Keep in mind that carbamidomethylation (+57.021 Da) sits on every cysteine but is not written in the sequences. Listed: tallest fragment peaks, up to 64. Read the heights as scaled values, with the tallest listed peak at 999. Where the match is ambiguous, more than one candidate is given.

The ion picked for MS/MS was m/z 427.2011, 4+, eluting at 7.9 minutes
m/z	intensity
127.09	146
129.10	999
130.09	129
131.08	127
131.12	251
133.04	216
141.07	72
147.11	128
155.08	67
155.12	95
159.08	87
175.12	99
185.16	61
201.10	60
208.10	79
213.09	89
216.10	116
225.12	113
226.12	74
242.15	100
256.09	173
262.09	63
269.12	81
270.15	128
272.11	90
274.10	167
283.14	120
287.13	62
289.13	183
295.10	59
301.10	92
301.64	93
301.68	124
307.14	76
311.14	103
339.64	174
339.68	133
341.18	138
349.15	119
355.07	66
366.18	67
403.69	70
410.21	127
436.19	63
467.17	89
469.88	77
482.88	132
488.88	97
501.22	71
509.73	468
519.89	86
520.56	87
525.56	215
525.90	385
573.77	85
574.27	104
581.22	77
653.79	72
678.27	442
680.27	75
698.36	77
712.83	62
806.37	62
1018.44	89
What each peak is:
mz,ion
147.11,y1+
307.14,y2+
467.17,y3+
581.22,y4+
678.27,y5+
339.64,y5++
806.37,y6+
403.69,y6++
1018.44,y8+
509.73,y8++
573.77,y9++
653.79,y10++
436.19,y10+++
469.88,y11+++
488.88,y12+++
242.15,b2+
129.10,y1-H2O+
130.09,y1-NH3+
289.13,y2-H2O+
501.22,y8-NH3++
225.12,b2-NH3+
269.12,internal QGT-H2O
287.13,internal QGT
341.18,internal KPD
133.04,immonium C(cam)
574.27,y9++ iso1
Likeliest peptide: LQGTCKPDKPNCCK
Match confidence: 0.99
Could also be: n/a
PTMs: only the fixed ones
Chemical formula: C68H116N22O23S3
Theoretical neutral mass: 1704.7746 Da
Mass error: +0.4 ppm
Backbone bonds with an ion: 11 of 13
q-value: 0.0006
From protein: Beta-defensin 1 (Defb1, P56386)
Protein positions: 55-68
Taxon: Mus musculus
Observed mass: 1704.775 Da

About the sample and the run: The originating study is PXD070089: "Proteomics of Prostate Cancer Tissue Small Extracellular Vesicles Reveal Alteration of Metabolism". Organism of origin: Mus musculus. Conditions of this sample: material: prostate tissue small extracellular vesicles; extract: ultracentrifugation with iodixanol density cushion. Digestion was done with trypsin. Spectra were acquired by HCD fragmentation; the instrument was Q Exactive HF.